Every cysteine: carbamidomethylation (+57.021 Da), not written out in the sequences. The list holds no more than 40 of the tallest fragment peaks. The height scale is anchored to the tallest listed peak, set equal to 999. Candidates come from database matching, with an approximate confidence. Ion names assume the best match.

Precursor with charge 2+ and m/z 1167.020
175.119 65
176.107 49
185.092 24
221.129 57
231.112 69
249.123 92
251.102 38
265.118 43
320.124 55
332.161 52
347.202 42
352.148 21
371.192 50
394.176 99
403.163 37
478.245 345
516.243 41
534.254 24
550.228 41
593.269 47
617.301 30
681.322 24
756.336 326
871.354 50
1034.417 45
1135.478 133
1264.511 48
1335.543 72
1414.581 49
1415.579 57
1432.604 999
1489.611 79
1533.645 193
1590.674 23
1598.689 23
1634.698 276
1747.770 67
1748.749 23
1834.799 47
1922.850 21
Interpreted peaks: y1 at 175.119, y3 at 347.202, y4 at 478.245, y5 at 593.269, y6 at 756.336, y7 at 871.354, y8 at 1034.417, y9 at 1135.478, y10 at 1264.511, y11 at 1335.543, y12 at 1432.604, y13 at 1533.645, y14 at 1634.698, y15 at 1747.770, y16 at 1834.799, b2 at 249.123, y12-H2O at 1414.581, y12-NH3 at 1415.579, b2-H2O at 231.112, b3-H2O at 394.176, b6-H2O at 681.322, a2 at 221.129, internal YS at 251.102, internal TY at 265.118, internal TYS at 352.148, internal TTPA at 371.192
Sequence: FTYSSLTTPAETYDYDMATR (99%)
Theoretical neutral mass: 2332.0205 Da

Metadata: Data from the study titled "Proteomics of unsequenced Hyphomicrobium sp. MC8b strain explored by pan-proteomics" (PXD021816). Biological source: Hyphomicrobium sp. MC8b. Sample conditions: strain: MC8b; material: cells; medium: mineral minimal medium; time: exponential phase; genome: PRJEB40967. Protease used: trypsin. The spectra were recorded on Q Exactive HF.